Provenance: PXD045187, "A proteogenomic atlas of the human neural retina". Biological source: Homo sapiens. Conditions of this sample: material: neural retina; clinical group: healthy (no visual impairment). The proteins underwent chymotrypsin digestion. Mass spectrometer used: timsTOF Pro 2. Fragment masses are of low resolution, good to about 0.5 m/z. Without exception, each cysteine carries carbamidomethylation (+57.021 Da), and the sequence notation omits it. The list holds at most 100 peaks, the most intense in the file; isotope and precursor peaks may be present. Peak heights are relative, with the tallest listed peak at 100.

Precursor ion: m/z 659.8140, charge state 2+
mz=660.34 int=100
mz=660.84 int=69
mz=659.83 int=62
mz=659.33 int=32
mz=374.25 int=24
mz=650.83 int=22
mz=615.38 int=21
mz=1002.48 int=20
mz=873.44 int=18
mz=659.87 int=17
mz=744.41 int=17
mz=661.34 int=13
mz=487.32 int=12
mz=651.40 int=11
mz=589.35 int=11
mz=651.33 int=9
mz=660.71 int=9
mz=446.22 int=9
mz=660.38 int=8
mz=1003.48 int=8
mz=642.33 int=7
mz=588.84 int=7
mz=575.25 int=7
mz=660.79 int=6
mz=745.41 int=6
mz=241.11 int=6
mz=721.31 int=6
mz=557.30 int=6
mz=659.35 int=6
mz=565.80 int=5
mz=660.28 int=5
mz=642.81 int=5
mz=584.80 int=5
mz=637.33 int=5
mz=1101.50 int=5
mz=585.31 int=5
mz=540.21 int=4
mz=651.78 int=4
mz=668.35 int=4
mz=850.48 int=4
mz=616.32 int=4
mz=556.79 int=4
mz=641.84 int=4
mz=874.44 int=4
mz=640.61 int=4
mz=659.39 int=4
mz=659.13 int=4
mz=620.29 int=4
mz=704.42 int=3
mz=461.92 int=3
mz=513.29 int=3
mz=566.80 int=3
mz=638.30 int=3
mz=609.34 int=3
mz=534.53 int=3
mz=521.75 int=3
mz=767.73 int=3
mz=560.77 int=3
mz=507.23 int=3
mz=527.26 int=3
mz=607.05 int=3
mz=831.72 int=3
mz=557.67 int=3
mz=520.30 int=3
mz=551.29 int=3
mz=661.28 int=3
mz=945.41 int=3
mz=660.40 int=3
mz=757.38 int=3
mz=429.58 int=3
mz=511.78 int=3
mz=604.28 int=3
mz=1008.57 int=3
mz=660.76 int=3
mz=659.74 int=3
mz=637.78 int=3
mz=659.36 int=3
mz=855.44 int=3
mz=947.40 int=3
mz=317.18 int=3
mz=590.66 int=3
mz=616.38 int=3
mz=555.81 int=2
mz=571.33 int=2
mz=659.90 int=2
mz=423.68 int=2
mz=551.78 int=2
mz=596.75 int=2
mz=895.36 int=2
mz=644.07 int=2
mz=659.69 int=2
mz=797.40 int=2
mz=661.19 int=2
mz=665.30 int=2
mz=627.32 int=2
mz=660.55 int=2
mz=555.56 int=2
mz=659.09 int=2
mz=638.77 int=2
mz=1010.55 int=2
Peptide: STQEEEQLRAQ 0.99
PTMs: none
Calculated monoisotopic mass: 1317.6161 Da
Precursor mass error: -2.0 ppm
Bond coverage: 8 of 10
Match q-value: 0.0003
From protein: Phytanoyl-CoA dioxygenase domain-containing protein 1 (PHYHD1, Q5SRE7)
Position in protein: 54-64
Taxon: Homo sapiens
Measured neutral mass: 1317.613 Da
Peptide ends: one end was not made by the enzyme
Residues whose order the peaks leave open: S1-T2, A10-Q11
Peak identities: 317.18: b3, 374.25: y3, 446.22: b4, 487.32: y4, 565.80: y9(2+), 575.25: b5, 615.38: y5, 650.83: parent-18(2+), 744.41: y6, 745.41: y6 isotope, 855.44: y7-18, 873.44: y7, 874.44: y7 isotope, 945.41: b8, 1002.48: y8, 1003.48: y8 isotope, 1101.50: b9